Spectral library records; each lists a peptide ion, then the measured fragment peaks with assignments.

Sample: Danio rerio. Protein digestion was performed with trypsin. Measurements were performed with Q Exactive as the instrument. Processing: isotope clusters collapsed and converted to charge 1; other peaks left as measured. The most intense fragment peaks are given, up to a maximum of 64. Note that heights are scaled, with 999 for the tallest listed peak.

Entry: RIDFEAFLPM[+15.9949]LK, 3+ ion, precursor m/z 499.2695
102.055:185 = immonium E
120.081:999 = immonium F
129.102:99 = y1-H2O
130.050:39
130.086:33 = y1-NH3
133.086:87
136.076:75
147.113:90 = y1
153.102:26
157.133:193
159.091:30
175.119:48
177.112:44
180.063:33
181.097:79
183.149:58 = int(LP-CO)
185.128:92
185.165:23
191.118:62 = int(AF-CO)
199.180:64
201.123:29
211.144:28 = int(LP)
219.113:42 = int(AF)
227.175:62
233.165:89
243.095:40
245.095:168 = int(PM[+15.9949])
252.646:56 = y4²⁺
260.196:70 = y2
261.156:121
294.182:31
296.197:38
298.211:42
324.227:27
343.234:31 = y3-CH4SO
353.219:43
358.179:68 = int(LPM[+15.9949])
376.184:76 = int(IDF)
385.219:341 = b3
407.232:44 = y3
440.287:415 = y4-CH4SO
449.274:34
466.300:55
475.252:82
488.286:57
504.285:775 = y4
532.288:308 = b4
553.372:75 = y5-CH4SO
574.320:81
614.294:26
617.367:120 = y5
633.332:105 = a5
661.329:517 = b5
685.323:26
687.397:58
700.437:53 = y6-CH4SO
704.370:104 = a6
732.367:508 = b6
764.436:78 = y6
771.472:25 = y7-CH4SO
835.473:57 = y7
851.437:192 = a7
879.435:337 = b7
897.539:53
Certainty: almost certain

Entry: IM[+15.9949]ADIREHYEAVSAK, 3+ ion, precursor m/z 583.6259
101.071:62
102.055:61 = immonium E
110.071:178 = immonium H
120.081:207
127.087:41
129.066:50
129.102:537 = y1-H2O
130.086:338 = y1-NH3
136.076:422 = immonium Y
147.113:511 = y1
159.113:76 = int(VS-CO)
168.174:276
169.134:147
171.076:72
180.102:792
187.108:101 = int(VS)
197.128:165 = b2-CH4SO
200.139:47 = y2-H2O
201.123:46 = y2-NH3
213.033:56
215.139:64
218.149:195 = y2
219.079:44 = int(M[+15.9949]A)
219.149:50
240.134:46
242.149:57
243.134:43
244.099:43
261.128:248 = b2
305.182:364 = y3
469.363:45
475.287:60 = y5
604.328:60 = y6
641.315:105
700.820:64
722.350:94
736.349:42
767.385:67 = y7
899.434:106
949.441:42
954.478:72
1014.449:44
1014.460:154
1085.501:293
1085.512:69
1097.494:66
1156.561:49
1161.502:169
1168.543:158
1184.564:101
1189.579:65
1210.589:106 = b10-CH4SO
1232.536:185
1253.586:67
1274.578:167 = b10
1302.677:999 = y11
1345.616:213 = b11
1417.704:263 = y12
1488.743:906 = y13
1513.715:45 = b13-H2O
1571.779:889 = y14-CH4SO
1635.775:718 = y14
1684.866:419
1748.862:142 = parent
Certainty: almost certain

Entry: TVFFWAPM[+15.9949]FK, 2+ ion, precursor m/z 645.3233
101.071:77
102.055:46
110.072:45
120.081:729 = immonium F
128.107:39
129.066:15
129.102:117 = y1-H2O
130.065:27
130.086:49 = y1-NH3
136.076:124
141.102:25
147.113:73 = y1
155.118:15
159.092:189 = immonium W
173.128:999 = a2
175.087:19
175.119:58
181.097:32
183.113:23 = b2-H2O
183.149:26
185.165:15
187.143:28
197.128:16
199.180:44
200.139:40
201.123:581 = b2
211.144:18
215.139:33
219.149:26
227.174:27
228.133:24
243.134:15
244.166:16
245.096:122 = int(PM[+15.9949])
249.124:26
267.149:316 = int(FF-CO)
294.181:55 = y2
295.144:92 = int(FF)
303.171:53
306.160:19 = int(FW-CO)
328.165:19
330.181:20 = b3-H2O
334.153:29 = int(FW)
348.191:153 = b3
377.218:23 = y3-CH4SO
389.683:17 = y6-NH3²⁺
392.163:34 = int(PM[+15.9949]F)
441.215:30 = y3
474.271:357 = y4-CH4SO
481.223:33 = int(FFW)
520.254:22 = y4-H2O
538.269:658 = y4
545.308:112 = y5-CH4SO
552.261:22 = int(FFWA)
609.305:225 = y5
685.390:19
731.388:129 = y6-CH4SO
734.371:17 = b6-H2O
795.384:296 = y6
878.452:104 = y7-CH4SO
942.454:108 = y7
1025.522:153 = y8-CH4SO
1089.519:130 = y8
1174.636:16
Certainty: almost certain